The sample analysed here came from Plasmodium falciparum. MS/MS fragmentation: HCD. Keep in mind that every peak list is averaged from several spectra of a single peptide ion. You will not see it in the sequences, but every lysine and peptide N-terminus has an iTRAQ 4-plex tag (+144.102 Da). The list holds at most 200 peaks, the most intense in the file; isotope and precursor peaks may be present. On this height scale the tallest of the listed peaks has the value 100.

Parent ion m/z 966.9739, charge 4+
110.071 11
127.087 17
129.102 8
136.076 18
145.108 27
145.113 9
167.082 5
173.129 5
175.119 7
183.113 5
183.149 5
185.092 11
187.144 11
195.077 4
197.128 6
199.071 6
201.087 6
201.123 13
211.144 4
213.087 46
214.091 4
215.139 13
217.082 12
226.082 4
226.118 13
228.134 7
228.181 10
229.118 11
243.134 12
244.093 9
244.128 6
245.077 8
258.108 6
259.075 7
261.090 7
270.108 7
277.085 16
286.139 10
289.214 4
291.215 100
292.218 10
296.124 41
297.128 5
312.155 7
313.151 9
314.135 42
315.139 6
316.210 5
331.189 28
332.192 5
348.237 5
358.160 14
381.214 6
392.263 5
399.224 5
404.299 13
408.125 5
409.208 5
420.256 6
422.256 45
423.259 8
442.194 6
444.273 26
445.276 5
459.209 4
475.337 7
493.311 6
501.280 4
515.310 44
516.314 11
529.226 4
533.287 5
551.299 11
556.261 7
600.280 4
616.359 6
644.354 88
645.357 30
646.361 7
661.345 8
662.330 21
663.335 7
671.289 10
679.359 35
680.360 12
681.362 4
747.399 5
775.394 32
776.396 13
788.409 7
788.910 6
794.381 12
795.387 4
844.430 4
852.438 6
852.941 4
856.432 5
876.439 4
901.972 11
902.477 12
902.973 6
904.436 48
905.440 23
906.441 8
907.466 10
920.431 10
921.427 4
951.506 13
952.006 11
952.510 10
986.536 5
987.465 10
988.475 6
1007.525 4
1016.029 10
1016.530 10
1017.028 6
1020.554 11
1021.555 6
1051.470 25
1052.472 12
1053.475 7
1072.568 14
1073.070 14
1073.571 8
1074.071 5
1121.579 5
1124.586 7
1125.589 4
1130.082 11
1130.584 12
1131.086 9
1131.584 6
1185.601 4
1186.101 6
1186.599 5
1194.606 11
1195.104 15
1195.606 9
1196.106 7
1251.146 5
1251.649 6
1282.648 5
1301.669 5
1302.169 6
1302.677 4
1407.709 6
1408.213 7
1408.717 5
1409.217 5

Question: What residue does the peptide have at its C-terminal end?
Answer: K, that is, lysine.

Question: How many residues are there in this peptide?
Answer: It has 29 residues.

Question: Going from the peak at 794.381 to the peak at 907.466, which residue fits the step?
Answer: Measured gap 113.085 versus residue mass 113.084: a match to leucine or isoleucine (L/I).

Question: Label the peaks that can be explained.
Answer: imm. H (110.071), whole tag (145.108), int. PD-28 (185.092), int. TL-28 (187.144), int. TL-18 (197.128), int. DT-18 (199.071), int. AE (201.087), int. DL-28 (201.123), int. PD (213.087), int. PD+i (214.091), int. TL (215.139), int. DT (217.082), int. VQ (228.134), int. DL (229.118), int. LE (243.134), int. DQ (244.093), int. ED (245.077), int. QE (258.108), int. EM(+15.99)-18 (259.075), int. EM (261.090), int. EM(+15.99) (277.085), y1 (291.215), y1+i (292.218), int. PDT-18 (296.124), int. PDT-18+i (297.128), int. PDT (314.135), int. PDT+i (315.139), b1 (331.189), b1+i (332.192), int. LED (358.160), int. MEM(+15.99) (408.125), y2 (422.256), y2+i (423.259), b2 (444.273), b2+i (445.276), int. DTLE (459.209), b3 (515.310), b3+i (516.314), y3-18 (533.287), y3 (551.299), int. HRFD (556.261), a4 (616.359), b4 (644.354), b4+i (645.357), b4+2i (646.361), y4-18 (661.345), y4-17 (662.330), y4-17+i (663.335), int. PDTLED (671.289), y4 (679.359), y4+i (680.360), y4+2i (681.362), a5 (747.399), b5 (775.394), b5+i (776.396), y11^2 (788.409), y11^2+i (788.910), y5 (794.381), y5+i (795.387), y12^2 (852.438), y12^2+i (852.941), a6 (876.439), y13^2 (901.972), y13^2+i (902.477), y13^2+2i (902.973), b6 (904.436), b6+i (905.440), b6+2i (906.441), y6 (907.466), y14^2 (951.506), y14^2+i (952.006), y14^2+2i (952.510), b7-64 (987.465), b7-64+i (988.475), y15^2 (1016.029), y15^2+i (1016.530), y15^2+2i (1017.028), y7 (1020.554), y7+i (1021.555), b7 (1051.470), b7+i (1052.472), b7+2i (1053.475), y16^2 (1072.568), y16^2+i (1073.070), y16^2+2i (1073.571), y16^2+3i (1074.071), y17-17^2 (1121.579), y17^2 (1130.082), y17^2+i (1130.584), y17^2+2i (1131.086), y17^2+3i (1131.584), y18-18^2 (1185.601), y18-18^2+i (1186.101), y18-18^2+2i (1186.599), y18^2 (1194.606), y18^2+i (1195.104), y18^2+2i (1195.606), y18^2+3i (1196.106), y19^2 (1251.146), y19^2+i (1251.649), y9 (1282.648), y20^2 (1301.669), y20^2+i (1302.169), y20^2+2i (1302.677), y22^2 (1407.709), y22^2+i (1408.213), y22^2+2i (1408.717), y22^2+3i (1409.217)

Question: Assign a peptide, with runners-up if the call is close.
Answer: WLAEMEM(+15.99)PDTLEDLEVVQHRFDILDQEMK - 0.98

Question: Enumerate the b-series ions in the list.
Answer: b1, b2, b3, b4, b5, b6 and b7.